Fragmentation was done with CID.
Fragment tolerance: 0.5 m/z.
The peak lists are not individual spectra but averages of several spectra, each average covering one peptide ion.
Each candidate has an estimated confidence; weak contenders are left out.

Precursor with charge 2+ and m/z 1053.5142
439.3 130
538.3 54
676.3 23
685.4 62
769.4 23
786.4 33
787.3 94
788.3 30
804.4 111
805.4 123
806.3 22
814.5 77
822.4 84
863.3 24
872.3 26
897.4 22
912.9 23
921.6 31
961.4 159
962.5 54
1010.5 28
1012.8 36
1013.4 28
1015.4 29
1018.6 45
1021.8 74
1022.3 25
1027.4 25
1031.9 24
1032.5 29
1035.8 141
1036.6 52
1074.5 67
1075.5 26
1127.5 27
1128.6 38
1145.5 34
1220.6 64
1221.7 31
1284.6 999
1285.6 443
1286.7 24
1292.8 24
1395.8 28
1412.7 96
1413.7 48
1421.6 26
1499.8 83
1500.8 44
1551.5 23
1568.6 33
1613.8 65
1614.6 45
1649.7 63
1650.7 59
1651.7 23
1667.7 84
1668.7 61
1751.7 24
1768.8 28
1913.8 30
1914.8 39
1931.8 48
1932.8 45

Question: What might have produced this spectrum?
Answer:
- YTVENSQPLLM(+15.99)EFVTYR (confident, 99%)

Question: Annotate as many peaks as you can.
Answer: 439.3 y_3 | 538.3 y_4 | 676.3 b_6-H2O | 685.4 y_5 | 804.4 b_7-H2O | 805.4 b_7-NH3 | 806.3 b_7-NH3 iso1 | 814.5 y_6 | 822.4 b_7 | 921.6 y_15²⁺ | 961.4 y_7 | 962.5 y_7 iso1 | 1015.4 b_9-NH3 | 1032.5 b_9 | 1074.5 y_8 | 1075.5 y_8 iso1 | 1127.5 b_10-H2O | 1128.6 b_10-NH3 | 1145.5 b_10 | 1284.6 y_10 | 1285.6 y_10 iso1 | 1412.7 y_11 | 1413.7 y_11 iso1 | 1421.6 b_12 | 1499.8 y_12 | 1500.8 y_12 iso1 | 1568.6 b_13 | 1613.8 y_13 | 1649.7 b_14-H2O | 1667.7 b_14 | 1668.7 b_14 iso1 | 1768.8 b_15 | 1914.8 b_16-NH3 | 1931.8 b_16 | 1932.8 b_16 iso1

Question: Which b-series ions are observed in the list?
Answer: b7, b9, b10, b12, b13, b14, b15 and b16.

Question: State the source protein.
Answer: Pyruvate dehydrogenase E1 component subunit alpha, mitochondrial (pda1, Q10489), residues 289 to 305.

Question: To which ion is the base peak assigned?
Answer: The peak at m/z 1284.6 is the ion y_10, which here means the last 10 residues (PLLMEFVTYR), charge 1+.

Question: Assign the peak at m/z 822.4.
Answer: m/z: 822.4 | Ion: b_7 | Description: the first 7 residues (YTVENSQ), charge 1+